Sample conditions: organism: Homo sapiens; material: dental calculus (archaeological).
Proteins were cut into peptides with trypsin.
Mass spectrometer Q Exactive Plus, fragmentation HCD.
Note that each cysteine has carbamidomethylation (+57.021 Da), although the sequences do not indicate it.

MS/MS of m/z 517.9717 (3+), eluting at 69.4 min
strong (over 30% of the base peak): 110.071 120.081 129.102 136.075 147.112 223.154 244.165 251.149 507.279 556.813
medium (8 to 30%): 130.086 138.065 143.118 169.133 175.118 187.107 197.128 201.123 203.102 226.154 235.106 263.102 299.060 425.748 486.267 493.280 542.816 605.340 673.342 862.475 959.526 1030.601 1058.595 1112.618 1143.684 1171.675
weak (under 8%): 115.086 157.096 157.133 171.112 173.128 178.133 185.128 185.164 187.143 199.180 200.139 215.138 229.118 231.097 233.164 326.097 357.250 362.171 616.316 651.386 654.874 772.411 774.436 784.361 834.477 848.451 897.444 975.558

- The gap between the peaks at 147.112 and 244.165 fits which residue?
  The gap amounts to 97.053; the matching residue is proline (P) at residue mass 97.053.

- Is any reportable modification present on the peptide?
  No, there is none to report.

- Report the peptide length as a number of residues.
  Number of residues: 13.

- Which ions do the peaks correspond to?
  [(147.11, "y1"), (244.17, "y2"), (651.39, "y11^2+"), (251.15, "b2"), (425.75, "b7^2+"), (507.28, "b8^2+"), (1112.62, "b9"), (556.81, "b9^2+"), (605.34, "b10^2+"), (654.87, "b11^2+"), (129.10, "y1-H2O"), (130.09, "y1-NH3"), (226.15, "y2-H2O"), (223.15, "a2"), (169.13, "int. VP-CO"), (187.14, "int. IT-CO"), (197.13, "int. VP"), (215.14, "int. IT"), (110.07, "H immonium"), (136.08, "Y immonium")]

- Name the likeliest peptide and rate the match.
  HITQLTRYVPVPK (prob. 99%)

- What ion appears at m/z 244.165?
  The peak at m/z 244.165 comes from y2, that is, the last 2 residues (PK), charge 1+.

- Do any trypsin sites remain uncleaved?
  1 missed: after R7.

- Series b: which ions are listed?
  b2, b7, b8, b9, b10 and b11.